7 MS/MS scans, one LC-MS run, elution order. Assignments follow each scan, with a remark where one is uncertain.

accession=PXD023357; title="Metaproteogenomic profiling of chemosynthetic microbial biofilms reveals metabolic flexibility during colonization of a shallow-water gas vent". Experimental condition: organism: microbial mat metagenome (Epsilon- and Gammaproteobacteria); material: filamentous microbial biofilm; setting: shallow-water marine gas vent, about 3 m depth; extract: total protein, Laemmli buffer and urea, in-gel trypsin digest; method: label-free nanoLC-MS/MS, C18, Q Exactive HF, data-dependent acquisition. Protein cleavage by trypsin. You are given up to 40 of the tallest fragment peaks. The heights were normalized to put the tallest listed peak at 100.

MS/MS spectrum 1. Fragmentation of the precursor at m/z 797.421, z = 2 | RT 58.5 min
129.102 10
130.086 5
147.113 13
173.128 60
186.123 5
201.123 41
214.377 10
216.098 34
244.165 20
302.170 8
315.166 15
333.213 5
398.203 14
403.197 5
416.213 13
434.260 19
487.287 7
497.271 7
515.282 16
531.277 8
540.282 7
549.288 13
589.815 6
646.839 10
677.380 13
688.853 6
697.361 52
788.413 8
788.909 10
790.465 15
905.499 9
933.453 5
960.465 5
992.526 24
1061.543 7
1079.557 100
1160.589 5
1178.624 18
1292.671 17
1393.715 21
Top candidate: none found

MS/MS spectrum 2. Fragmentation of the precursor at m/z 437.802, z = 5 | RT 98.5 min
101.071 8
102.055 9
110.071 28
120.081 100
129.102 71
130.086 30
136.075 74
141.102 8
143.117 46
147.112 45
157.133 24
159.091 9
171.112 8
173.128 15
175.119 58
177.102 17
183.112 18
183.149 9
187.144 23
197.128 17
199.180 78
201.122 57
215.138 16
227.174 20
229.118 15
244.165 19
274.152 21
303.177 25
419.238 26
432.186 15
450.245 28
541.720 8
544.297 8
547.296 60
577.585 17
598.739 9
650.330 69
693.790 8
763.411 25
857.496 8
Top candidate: GGLDLTKDDENINSQPFQR plus a calcium ion in place of two protons (+37.947 Da), site not determined (40%)
Peak annotations: 101.071 -> imm. Q, 102.055 -> imm. E, 120.081 -> imm. F, 175.119 -> y1+, 274.152 -> y4++, 303.177 -> y2+, 450.245 -> y3+, 541.720 -> b10++, 547.296 -> y4+, 598.739 -> b11++

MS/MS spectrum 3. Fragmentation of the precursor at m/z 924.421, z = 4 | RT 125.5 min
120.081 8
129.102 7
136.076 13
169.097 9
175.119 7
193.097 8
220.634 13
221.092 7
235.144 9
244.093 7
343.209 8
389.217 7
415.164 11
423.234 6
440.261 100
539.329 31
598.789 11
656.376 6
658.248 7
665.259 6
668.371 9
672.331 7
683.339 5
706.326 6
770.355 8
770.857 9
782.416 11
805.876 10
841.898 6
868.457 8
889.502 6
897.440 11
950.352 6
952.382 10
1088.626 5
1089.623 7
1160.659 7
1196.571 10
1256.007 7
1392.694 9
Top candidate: unidentified

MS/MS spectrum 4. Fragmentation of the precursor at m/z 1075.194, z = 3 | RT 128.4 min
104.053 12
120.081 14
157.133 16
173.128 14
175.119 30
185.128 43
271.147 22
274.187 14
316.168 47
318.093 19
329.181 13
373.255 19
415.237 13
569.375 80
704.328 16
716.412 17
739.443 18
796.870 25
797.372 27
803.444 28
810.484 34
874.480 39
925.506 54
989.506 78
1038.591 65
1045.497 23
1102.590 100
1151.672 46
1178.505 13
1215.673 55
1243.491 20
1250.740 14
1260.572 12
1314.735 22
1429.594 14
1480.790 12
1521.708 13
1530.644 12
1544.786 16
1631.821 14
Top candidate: LAMVDS[Formyl]DKGTTNFNASNDVIIDASM[Oxidation]PVVVR (25%); or LAMVDSDKGT[Formyl]TNFNASNDVIIDASM[Oxidation]PVVVR (20%); or LAMVDSDKGTT[Formyl]NFNASNDVIIDASM[Oxidation]PVVVR (20%); or LAMVDSDK[Formyl]GTTNFNASNDVIIDASM[Oxidation]PVVVR (10%)
Peak annotations, assuming the first: 104.053 -> imm. M, 120.081 -> imm. F, 157.133 -> a2+, 175.119 -> y1+, 185.128 -> b2+, 274.187 -> y2+, 316.168 -> b3+, 373.255 -> y3+, 415.237 -> b4+, 569.375 -> y5+, 716.412 -> y6+, 739.443 -> y7-CH4SO+, 803.444 -> y7+, 810.484 -> y8-CH4SO+, 874.480 -> y8+, 925.506 -> y9-CH4SO+, 989.506 -> y9+, 1038.591 -> y10-CH4SO+, 1102.590 -> y10+, 1151.672 -> y11-CH4SO+, 1215.673 -> y11+, 1250.740 -> y12-CH4SO+, 1314.735 -> y12+

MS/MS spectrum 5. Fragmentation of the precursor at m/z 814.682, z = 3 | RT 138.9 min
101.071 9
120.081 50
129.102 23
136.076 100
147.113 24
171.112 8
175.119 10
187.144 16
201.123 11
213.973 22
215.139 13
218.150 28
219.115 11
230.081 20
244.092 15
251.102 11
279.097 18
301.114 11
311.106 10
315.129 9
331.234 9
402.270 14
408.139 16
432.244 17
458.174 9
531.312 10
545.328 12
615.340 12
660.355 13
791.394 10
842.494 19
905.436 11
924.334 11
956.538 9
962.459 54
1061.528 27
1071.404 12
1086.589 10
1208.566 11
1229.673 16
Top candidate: no confident match

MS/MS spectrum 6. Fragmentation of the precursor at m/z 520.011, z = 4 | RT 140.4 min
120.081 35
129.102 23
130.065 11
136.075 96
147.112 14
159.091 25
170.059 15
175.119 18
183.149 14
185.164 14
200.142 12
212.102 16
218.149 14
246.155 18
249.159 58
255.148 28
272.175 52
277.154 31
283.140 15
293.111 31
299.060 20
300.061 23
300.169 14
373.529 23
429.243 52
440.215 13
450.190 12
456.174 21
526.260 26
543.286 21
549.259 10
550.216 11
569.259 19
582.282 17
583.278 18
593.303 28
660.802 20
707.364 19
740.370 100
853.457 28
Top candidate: YIYEYLGGPIEVINPNAK and an aluminium ion in place of three protons (+23.958 Da), position not fixed by the fragments (40%)
Peak annotations: 129.102 -> y1-H2O+, 136.075 -> imm. Y, 147.112 -> y1+, 212.102 -> internal GGP, 218.149 -> y2+, 249.159 -> a2+, 277.154 -> b2+, 283.140 -> internal PNA, 429.243 -> y4+, 440.215 -> b3+, 456.174 -> internal YEY, 526.260 -> y5-NH3+, 543.286 -> y5+, 569.259 -> b4+

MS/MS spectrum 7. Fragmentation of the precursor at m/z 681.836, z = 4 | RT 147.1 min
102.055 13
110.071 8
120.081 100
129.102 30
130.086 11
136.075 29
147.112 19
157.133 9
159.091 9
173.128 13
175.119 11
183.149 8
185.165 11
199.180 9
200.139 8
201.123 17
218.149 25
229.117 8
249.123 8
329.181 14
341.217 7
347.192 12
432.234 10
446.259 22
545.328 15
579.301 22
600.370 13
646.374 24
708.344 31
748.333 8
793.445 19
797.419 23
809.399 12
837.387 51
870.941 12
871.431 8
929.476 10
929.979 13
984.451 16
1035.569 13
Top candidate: unknown